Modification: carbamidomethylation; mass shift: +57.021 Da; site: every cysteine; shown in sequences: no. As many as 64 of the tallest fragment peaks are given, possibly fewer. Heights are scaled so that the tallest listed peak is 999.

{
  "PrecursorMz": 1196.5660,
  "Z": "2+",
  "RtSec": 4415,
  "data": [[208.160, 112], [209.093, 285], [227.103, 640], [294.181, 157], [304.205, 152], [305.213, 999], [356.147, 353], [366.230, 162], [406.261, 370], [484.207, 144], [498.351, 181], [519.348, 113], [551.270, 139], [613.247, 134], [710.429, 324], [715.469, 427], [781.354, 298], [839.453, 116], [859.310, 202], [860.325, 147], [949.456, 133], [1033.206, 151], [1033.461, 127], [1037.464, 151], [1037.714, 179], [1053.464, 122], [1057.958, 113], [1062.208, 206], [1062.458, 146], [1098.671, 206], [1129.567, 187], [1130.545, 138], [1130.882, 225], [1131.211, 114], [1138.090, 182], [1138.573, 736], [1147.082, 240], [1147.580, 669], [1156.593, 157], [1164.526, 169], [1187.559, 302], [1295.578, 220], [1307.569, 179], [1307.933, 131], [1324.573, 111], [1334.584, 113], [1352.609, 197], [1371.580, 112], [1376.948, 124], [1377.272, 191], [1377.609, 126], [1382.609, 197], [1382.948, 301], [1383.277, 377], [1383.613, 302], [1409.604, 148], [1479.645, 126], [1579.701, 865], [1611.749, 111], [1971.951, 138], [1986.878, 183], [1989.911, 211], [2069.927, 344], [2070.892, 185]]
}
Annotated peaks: 208.160 y2 | 305.213 y3 | 406.261 y4 | 519.348 y5 | 715.469 y7 | 1611.749 y16 | 551.270 b4 | 781.354 b6 | 949.456 b8 | 1164.526 b10 | 1295.578 b11 | 1352.609 b12 | 1409.604 b13 | 1986.878 b18 | 1334.584 b12-H2O | 1479.645 b14-NH3 | 1579.701 b15-H3PO4 | 1989.911 b19-H3PO4 | 2069.927 b19-H2O | 2070.892 b19-NH3 | 1147.580 parent-H3PO4^2 | 1187.559 parent-H2O^2
Candidate peptides:
#1 SR(+6)WDETPASQMGGST(ph)PVLTPGK(+4)	moderate
#2 SR(+6)WDETPASQMGGS(ph)TPVLTPGK(+4)	very weak
These differ only in where the modification sits.
Observed mass: 2391.117 Da

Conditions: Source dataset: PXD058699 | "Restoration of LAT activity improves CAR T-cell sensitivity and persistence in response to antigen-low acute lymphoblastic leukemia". Taxon: Homo sapiens. Sample conditions: strain: Jurkat (CD22BBz CAR clone) co-incubated with NALM6; material: cells; time: 15 min co-incubation; extract: phosphopeptides (TiO2 and Fe-NTA enrichment); fraction: high pH fraction 5. The enzyme used for digestion was trypsin. Instrument = Q Exactive HF-X; fragmentation = HCD.